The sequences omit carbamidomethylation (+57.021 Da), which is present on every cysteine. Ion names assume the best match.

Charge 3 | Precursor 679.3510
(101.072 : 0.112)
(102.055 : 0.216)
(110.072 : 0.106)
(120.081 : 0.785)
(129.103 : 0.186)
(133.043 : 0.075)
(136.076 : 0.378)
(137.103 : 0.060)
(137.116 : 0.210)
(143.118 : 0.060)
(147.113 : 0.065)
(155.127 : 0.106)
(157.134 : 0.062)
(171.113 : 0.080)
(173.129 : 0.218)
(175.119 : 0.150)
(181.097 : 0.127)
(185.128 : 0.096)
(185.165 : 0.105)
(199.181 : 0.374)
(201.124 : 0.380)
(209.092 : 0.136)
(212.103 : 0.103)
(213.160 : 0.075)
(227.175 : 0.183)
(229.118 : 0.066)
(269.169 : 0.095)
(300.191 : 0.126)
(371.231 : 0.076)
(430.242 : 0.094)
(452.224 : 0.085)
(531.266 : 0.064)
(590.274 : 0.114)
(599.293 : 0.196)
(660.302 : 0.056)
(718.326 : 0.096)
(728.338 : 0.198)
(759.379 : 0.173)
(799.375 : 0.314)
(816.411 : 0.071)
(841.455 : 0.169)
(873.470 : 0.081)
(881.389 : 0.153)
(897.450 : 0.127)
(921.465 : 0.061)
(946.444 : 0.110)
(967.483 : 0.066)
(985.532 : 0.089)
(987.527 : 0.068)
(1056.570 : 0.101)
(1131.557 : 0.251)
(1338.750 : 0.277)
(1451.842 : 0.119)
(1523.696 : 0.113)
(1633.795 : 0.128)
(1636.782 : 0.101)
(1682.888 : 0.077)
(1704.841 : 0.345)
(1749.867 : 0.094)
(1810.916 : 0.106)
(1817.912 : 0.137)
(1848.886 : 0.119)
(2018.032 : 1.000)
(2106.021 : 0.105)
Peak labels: 101.072 -> a1 | 102.055 -> immonium E | 120.081 -> immonium F | 137.116 -> y1-18 | 155.127 -> y1 | 209.092 -> b2-17 | 269.169 -> y2 | 841.455 -> y14^2 | 897.450 -> y15-17^2 | 1338.750 -> y11 | 1451.842 -> y12 | 1523.696 -> b13-18 | 1636.782 -> b14-18 | 1749.867 -> b15-18 | 1810.916 -> y15
Potential peptides:
* QPEDDLFDR[Label:13C(6)15N(4)]LNTSILNK[Label:13C(6)15N(2)] [likely, 70%]
Measured neutral mass: 2035.031 Da

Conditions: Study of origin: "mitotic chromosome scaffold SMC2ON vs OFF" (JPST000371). The sample under study is from Gallus gallus. Experimental condition: material: mitotic chromosome scaffold; silac mix: SMC2 on versus SMC2 off. The protease used was trypsin. Data were collected on LTQ Orbitrap Velos.